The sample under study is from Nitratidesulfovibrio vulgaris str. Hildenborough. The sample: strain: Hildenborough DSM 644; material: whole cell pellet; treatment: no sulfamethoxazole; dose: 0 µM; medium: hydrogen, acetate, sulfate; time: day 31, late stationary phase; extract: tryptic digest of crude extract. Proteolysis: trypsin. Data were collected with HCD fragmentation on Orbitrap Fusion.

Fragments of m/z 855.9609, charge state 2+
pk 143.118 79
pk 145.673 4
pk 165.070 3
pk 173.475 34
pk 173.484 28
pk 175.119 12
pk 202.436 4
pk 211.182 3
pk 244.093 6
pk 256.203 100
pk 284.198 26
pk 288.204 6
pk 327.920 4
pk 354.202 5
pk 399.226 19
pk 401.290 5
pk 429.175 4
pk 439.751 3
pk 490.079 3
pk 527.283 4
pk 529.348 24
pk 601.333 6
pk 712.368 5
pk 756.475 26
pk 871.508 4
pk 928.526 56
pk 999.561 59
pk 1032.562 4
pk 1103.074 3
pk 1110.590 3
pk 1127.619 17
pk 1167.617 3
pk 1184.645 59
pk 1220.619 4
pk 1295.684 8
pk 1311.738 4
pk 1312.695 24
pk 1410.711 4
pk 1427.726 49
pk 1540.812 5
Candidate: [Carbamidomethyl]-LLDQGQAGDNIGALLR
Probability correct: 75%
Competing matches: other (25%)
Neutral mass: 1709.907 Da
Peak annotations: 143.118 [a1], 175.119 [y1], 244.093 [int. DQ], 256.203 [a2], 284.198 [b2], 288.204 [y2], 399.226 [b3], 401.290 [y3], 429.175 [int. DQGQ], 527.283 [b4], 529.348 [y5], 712.368 [b6], 756.475 [y7], 871.508 [y8], 928.526 [y9], 999.561 [y10], 1110.590 [y11-NH3], 1127.619 [y11], 1167.617 [y12-NH3], 1184.645 [y12], 1295.684 [y13-NH3], 1312.695 [y13], 1410.711 [y14-NH3], 1427.726 [y14], 1540.812 [y15]